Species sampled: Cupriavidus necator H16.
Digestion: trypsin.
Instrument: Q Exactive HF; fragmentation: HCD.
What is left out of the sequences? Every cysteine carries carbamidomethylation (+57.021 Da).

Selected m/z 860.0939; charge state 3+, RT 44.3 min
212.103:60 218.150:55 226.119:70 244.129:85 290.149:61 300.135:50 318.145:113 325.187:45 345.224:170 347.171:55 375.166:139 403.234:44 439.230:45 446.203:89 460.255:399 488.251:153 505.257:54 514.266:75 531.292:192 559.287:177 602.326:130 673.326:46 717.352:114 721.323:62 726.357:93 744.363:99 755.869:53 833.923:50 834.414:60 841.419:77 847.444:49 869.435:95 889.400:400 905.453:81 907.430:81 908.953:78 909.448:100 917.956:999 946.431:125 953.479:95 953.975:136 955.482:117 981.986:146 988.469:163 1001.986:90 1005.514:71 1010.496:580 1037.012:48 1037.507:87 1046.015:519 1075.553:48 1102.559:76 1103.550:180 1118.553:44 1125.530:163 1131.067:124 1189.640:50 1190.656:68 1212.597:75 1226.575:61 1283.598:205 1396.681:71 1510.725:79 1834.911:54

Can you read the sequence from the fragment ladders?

The neutral mass is 2577.260 Da for the 3+ precursor at m/z 860.0939.

y fragments, read from the C-terminus, starting with one water and one proton (19.018):
y? 345.224: +326.206 = a gap that this step does not resolve
y? 460.255: +115.031 = D
y? 531.292: +71.037 = A
y? 602.326: +71.034 = A
y? 717.352: +115.026 = D
y? 889.400: +172.048 = possibly D + G
y? 988.469: +99.069 = V
y? 1125.530: +137.061 = H
y? 1226.575: +101.045 = T
y? 1283.598: +57.023 = G
y? 1396.681: +113.083 = L/I
y? 1510.725: +114.044 = N
y? 1834.911: +324.186 = a gap that this step does not resolve
From the final y ion to the full peptide (MH+): 743.36 = a gap that this step does not resolve

From the N-terminus, the b series, with one proton (1.007) as its origin:
b? 318.145: +317.138 = possibly M + W
b? 375.166: +57.021 = G
b? 488.251: +113.085 = L/I
b? 559.287: +71.036 = A
b? 673.326: +114.039 = perhaps N, or G + G
b? 744.363: +71.037 = A
b? 841.419: +97.056 = P

Given the precursor mass, the b ion at 841.419 and the y ion at 1510.725 break bonds that are 227.13 apart: possibly A + R, or L/I + N, or Q + V

Sequence with mass gaps: [gap 317.138]GLA[gap 114.039]AP[gap 227.13]NLGTHV[gap 172.048]DAAD[gap 326.206]. Any L could be I.

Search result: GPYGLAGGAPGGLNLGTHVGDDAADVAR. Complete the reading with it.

317.138: GPY, 317.138 by calculation
114.039: GG, 114.043 by calculation
227.13: GGL, 227.127 by calculation
172.048: GD, 172.048 by calculation
326.206: VAR, 326.207 by calculation
The whole peptide comes to 2577.257 Da, against 2577.260 measured.

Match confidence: firm, 99%
Peak labels: {"212.10": "int(PGG)", "226.12": "int(GAP)", "290.15": "a(3)", "300.14": "b(3)-H2O", "318.15": "b(3)", "325.19": "int(PGGL)", "345.22": "y(3)", "347.17": "a(4)", "375.17": "b(4)", "439.23": "int(PGGLN)", "460.26": "y(4)", "488.25": "b(5)", "514.27": "y(5)-NH3", "531.29": "y(5)", "559.29": "b(6)", "602.33": "y(6)", "673.33": "b(8)", "717.35": "y(7)", "726.36": "b(9)-H2O", "744.36": "b(9)", "755.87": "y(15)++", "841.42": "b(10)", "869.44": "y(18)++", "889.40": "y(9)", "908.95": "y(19)-H2O++", "909.45": "y(19)-NH3++", "917.96": "y(19)++", "953.48": "y(20)++", "953.98": "y(20)++ M+1", "981.99": "y(21)++", "988.47": "y(10)", "1001.99": "y(22)-NH3++", "1010.50": "y(22)++", "1037.01": "y(23)-H2O++", "1037.51": "y(23)-NH3++", "1046.02": "y(23)++", "1102.56": "y(24)++", "1125.53": "y(11)", "1131.07": "y(25)++", "1212.60": "y(26)++", "1226.58": "y(12)", "1283.60": "y(13)", "1396.68": "y(14)", "1510.73": "y(15)", "1834.91": "y(19)"}